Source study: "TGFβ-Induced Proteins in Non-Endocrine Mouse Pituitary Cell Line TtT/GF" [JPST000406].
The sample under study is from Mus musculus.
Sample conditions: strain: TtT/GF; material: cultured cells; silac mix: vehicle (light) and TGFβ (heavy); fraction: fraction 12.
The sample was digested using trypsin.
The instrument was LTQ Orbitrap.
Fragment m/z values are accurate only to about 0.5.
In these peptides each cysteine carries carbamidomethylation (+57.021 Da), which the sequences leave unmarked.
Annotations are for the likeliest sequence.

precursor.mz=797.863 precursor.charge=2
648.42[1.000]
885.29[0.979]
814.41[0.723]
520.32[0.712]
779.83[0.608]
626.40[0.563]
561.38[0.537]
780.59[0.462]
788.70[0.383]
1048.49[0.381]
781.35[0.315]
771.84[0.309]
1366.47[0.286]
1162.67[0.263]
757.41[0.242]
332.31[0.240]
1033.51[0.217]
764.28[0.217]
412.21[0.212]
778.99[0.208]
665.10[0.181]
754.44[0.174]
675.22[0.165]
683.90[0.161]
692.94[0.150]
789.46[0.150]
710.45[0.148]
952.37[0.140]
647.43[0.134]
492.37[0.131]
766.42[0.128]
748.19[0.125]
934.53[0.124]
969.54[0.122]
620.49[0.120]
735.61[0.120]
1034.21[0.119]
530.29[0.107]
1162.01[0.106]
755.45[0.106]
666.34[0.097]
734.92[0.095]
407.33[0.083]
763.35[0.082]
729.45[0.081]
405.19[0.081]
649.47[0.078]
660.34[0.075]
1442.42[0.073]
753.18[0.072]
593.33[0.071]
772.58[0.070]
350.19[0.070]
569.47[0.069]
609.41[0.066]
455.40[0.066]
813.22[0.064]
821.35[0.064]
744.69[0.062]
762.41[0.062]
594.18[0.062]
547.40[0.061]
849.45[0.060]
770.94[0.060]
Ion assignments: 885.29 is y9+; 814.41 is y8+; 626.40 is y6+; 788.70 is precursor-H2O++; 1048.49 is y10+; 1366.47 is y13+; 1162.67 is y11+; 757.41 is y7+; 764.28 is b7-NH3+; 683.90 is y13++; 710.45 is b6+; 952.37 is b9-NH3+; 969.54 is b9+; 530.29 is b5-NH3+; 763.35 is b7-H2O+; 405.19 is a4+; 1442.42 is b14+; 350.19 is y3-H2O+; 569.47 is y5+; 609.41 is y6-NH3+; 455.40 is y4+; 821.35 is b8-NH3+; 547.40 is b5+
Peptide matches:
- VEGFNYAGMGNSTNK(+6.02) (secure, 99%)
Modified residues: a heavy SILAC label on K15
Chemical formula: C61[13C]6H101N19O24S
Bonds covered: 10 of 14
Protein's organism: Mus musculus
Measured neutral mass: 1593.711 Da
Order not fixed by the main ion series: V1-E2, G3-F4, S12-N14